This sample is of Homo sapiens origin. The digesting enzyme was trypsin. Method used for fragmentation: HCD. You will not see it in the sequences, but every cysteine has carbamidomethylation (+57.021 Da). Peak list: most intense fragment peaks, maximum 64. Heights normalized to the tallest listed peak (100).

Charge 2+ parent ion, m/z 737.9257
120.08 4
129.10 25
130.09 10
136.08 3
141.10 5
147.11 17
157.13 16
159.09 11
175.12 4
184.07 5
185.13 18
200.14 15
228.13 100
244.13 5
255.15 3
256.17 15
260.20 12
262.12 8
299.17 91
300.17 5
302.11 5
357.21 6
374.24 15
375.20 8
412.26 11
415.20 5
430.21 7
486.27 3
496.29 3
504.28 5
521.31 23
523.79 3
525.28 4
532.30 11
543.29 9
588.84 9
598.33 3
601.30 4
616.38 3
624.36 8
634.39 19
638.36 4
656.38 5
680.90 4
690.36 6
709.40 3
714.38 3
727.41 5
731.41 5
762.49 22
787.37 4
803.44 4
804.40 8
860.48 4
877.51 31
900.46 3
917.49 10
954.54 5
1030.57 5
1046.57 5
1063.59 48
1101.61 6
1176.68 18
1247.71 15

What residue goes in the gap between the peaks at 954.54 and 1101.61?
That is a gap of 147.07, so it matches phenylalanine (F) (residue mass 147.07).

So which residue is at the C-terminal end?
K, lysine.

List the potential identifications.
(+43.01)-ALALWDKLFNLK
ID confidence: secure

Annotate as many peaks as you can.
147.11 (y1), 260.20 (y2), 374.24 (y3), 521.31 (y4), 634.39 (y5), 762.49 (y6), 877.51 (y7), 1063.59 (y8), 532.30 (y8(2+)), 1176.68 (y9), 588.84 (y9(2+)), 1247.71 (y10), 624.36 (y10(2+)), 680.90 (y11(2+)), 228.13 (b2), 299.17 (b3), 412.26 (b4), 598.33 (b5), 954.54 (b8), 1101.61 (b9), 129.10 (y1-H2O), 130.09 (y1-NH3), 357.21 (y3-NH3), 504.28 (y4-NH3), 860.48 (y7-NH3), 1046.57 (y8-NH3), 523.79 (y8-NH3(2+)), 200.14 (a2), 157.13 (int LA-CO), 185.13 (int LA), 244.13 (int DK), 262.12 (int FN), 300.17 (int LW), 302.11 (int WD), 375.20 (int LFN), 415.20 (int LWD), 430.21 (int WDK), 543.29 (int LWDK), 120.08 (immonium F), 159.09 (immonium W)

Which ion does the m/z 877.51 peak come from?
At m/z 877.51: y7, corresponding to the last 7 residues (DKLFNLK), charge 1+.

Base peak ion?
The annotation at m/z 228.13 is b2, which stands for the first 2 residues (AL), charge 1+.

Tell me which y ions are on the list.
y1, y2, y3, y4, y5, y6, y7, y8, y9, y10 and y11.